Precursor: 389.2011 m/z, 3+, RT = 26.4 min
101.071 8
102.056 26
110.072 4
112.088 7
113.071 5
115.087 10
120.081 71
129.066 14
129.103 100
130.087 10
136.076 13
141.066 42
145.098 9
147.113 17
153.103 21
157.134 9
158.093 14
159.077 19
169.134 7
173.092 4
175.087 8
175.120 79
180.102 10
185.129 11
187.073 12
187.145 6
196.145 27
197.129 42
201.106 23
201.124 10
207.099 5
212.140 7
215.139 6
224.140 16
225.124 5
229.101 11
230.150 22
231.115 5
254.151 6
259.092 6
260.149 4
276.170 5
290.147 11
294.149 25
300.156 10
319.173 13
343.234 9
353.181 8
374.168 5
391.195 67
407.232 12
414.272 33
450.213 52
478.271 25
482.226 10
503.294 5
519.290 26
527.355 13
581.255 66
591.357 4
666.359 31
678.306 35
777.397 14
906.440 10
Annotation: 175.120 y1 +R | 290.147 y2 +D | 391.195 y3 +T | 519.290 y4 +K | 260.149 y4++ | 666.359 y5 +F | 158.093 y1-NH3 | 374.168 y3-NH3 | 777.397 y6-H2O | 906.440 y7-H2O | 224.140 b2-H2O | 225.124 b2-NH3 | 353.181 b3-H2O | 482.226 b4-H2O | 101.071 a1 | 102.056 imm(E) | 112.088 imm(R-NH3) | 120.081 imm(F)
Assignment: QLEEFKTDR
Estimated confidence: very strong, 99%
Formula: C50H80N14O18
Calculated mass: 1164.5775 Da
Backbone bonds with an ion: 5 of 8
Source protein: Aspartyl/glutamyl-tRNA(Asn/Gln) amidotransferase subunit B (gatB, A0AA87TEE4)
Position in protein: 243-251
Probably co-isolated: VPMMSGR/2 at m/z 389.19, with 197.129 b2 | 319.173 y3 | 450.213 y4 | 581.255 y5 | 678.306 y6

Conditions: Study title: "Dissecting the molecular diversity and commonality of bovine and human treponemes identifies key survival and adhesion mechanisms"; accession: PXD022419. The sample: organism: Treponema sp. T19; material: cell pellet. Enzymatic digestion was performed using trypsin. The instrument in this experiment was Q Exactive.